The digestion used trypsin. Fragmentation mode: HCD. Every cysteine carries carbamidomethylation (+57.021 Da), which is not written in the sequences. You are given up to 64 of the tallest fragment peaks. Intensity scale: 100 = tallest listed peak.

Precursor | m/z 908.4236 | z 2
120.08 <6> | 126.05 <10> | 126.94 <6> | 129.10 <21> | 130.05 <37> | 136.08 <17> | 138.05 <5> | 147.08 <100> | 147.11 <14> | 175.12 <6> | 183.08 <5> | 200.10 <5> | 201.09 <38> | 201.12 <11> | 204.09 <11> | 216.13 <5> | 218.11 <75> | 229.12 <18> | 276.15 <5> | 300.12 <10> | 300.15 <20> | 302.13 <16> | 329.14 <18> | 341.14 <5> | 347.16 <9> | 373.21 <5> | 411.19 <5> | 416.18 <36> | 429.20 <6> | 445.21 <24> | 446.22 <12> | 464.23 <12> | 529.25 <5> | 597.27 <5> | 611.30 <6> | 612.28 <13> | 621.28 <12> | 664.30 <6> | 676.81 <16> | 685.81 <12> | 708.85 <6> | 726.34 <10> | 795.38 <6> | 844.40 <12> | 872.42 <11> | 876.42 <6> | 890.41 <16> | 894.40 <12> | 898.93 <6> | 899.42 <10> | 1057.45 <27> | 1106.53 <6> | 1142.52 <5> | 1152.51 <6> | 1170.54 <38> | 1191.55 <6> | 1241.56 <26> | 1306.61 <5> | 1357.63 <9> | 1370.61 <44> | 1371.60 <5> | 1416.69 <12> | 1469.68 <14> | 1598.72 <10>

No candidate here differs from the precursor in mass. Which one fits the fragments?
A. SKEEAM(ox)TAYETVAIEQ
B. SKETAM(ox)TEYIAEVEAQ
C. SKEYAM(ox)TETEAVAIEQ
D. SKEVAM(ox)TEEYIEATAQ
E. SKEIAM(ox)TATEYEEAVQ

Candidate B.

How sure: 0.99
Peak annotations:
| m/z | ion |
|---|---|
| 130.05 | y1-NH3+ |
| 136.08 | immonium Y |
| 147.08 | y1+ |
| 200.10 | y2-H2O+ |
| 201.09 | y2-NH3+ |
| 201.12 | int EV-CO |
| 216.13 | b2+ |
| 218.11 | y2+ |
| 229.12 | int EV |
| 300.15 | int AEV |
| 302.13 | int ETA |
| 329.14 | y3-H2O+ |
| 347.16 | y3+ |
| 429.20 | b4-NH3+ |
| 446.22 | b4+ |
| 612.28 | b11-H2O++ |
| 621.28 | b11++ |
| 664.30 | b6+ |
| 676.81 | b12-H2O++ |
| 685.81 | b12++ |
| 726.34 | b13-H2O++ |
| 876.42 | prec-CH4SO++ |
| 894.40 | b8+ |
| 899.42 | prec-H2O++ |
| 1057.45 | b9+ |
| 1106.53 | b10-CH4SO+ |
| 1152.51 | b10-H2O+ |
| 1170.54 | b10+ |
| 1241.56 | b11+ |
| 1306.61 | y12-CH4SO+ |
| 1370.61 | b12+ |
| 1469.68 | b13+ |
| 1598.72 | b14+ |